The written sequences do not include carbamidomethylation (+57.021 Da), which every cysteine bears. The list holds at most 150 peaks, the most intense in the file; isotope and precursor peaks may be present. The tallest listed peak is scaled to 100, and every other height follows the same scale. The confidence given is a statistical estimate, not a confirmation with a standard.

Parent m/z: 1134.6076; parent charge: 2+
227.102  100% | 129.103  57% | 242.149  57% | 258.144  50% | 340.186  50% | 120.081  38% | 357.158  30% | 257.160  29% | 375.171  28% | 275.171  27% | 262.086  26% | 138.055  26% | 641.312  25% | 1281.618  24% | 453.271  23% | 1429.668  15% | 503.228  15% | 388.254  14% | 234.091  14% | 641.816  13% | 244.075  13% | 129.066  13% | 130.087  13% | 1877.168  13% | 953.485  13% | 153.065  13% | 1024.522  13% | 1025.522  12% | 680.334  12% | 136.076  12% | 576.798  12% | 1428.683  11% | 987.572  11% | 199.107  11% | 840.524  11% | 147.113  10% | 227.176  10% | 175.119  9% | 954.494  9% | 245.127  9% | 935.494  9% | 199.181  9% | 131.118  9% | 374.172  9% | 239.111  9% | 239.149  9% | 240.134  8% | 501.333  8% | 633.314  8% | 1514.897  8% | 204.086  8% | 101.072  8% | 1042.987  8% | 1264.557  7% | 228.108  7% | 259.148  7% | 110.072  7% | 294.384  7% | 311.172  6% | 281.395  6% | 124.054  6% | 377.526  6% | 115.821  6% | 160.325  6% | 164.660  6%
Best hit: CTIQVTHLAQEFPEIIIQK [99%]
Modifications: only the fixed ones
Molecular formula: C102H166N26O30S
Calculated mass: 2267.1984 Da
Intensity explained: 79%
Bond coverage: 12 of 18
Protein: Platelet endothelial cell adhesion molecule (PECAM1, P16284)
Neutral mass: 2267.201 Da
Fragment ions: y1 (147.113), y2 (275.171), y3 (388.254), y4 (501.333), y7 (840.524), y8 (987.572), b2 (262.086), b3 (375.171), b4 (503.228), b8 (953.485), b9 (1024.522), b10++ (576.798), b11 (1281.618), b11++ (641.312), b12 (1428.683), y1-H2O (129.103), y1-NH3 (130.087), y2-H2O (257.160), y2-NH3 (258.144), b2-H2O (244.075), b3-H2O (357.158), b8-H2O (935.494), a2 (234.091), int. PE-CO (199.107), int. II-CO (199.181), int. PE (227.102), int. II (227.176), int. TH (239.111), int. IQ (242.149), int. FP (245.127), int. PEI (340.186), int. EFP (374.172), int. PEII (453.271), imm(Q) (101.072), imm(H) (110.072), imm(F) (120.081), int. PE iso1 (228.108), y2-NH3 iso1 (259.148), b11++ iso1 (641.816), b8 iso1 (954.494), b9 iso1 (1025.522)

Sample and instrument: Sample origin: Homo sapiens. The sample: strain: HUVEC (primary human umbilical vein endothelial cells); material: endothelial cells; extract: cytoplasmic protein fraction; treatment: untreated control; method: Q Exactive, data-dependent acquisition, label-free. The digesting enzyme was trypsin. Fragmentation | HCD.